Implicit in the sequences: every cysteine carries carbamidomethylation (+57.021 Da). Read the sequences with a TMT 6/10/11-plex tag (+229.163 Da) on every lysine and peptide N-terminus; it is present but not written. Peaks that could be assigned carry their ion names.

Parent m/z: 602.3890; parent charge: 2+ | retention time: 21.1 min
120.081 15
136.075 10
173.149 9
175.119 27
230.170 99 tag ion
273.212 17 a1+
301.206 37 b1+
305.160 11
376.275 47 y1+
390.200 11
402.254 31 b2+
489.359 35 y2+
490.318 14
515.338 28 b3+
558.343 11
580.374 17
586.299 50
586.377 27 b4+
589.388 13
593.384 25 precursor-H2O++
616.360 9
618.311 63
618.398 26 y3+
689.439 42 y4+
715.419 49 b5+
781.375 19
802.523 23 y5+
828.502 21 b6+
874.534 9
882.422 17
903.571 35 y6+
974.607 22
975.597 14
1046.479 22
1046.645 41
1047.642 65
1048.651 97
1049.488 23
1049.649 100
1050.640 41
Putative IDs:
* ATLAEIK	0.60
* ATLAELK	0.35
The I/L forms fit the peaks equally well.
Measured neutral mass: 1202.763 Da
Probable second peptide in the scan: CLDYTFR/2 at m/z 602.30, with 175.119 [y1+], 586.299 [y4+], 618.311 [b3+], 781.375 [b4+], 882.422 [b5+]

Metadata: Organism: Thermochaetoides thermophila. Sample conditions: strain: CGMCC 3.17990; material: mycelium; medium: CCM medium; time: 3 days growth; temperature: 30, 50 and 55 °C mixed in one TMT set; fraction: 9. Digest: trypsin. Fragmentation by HCD; spectra measured on Q Exactive Plus.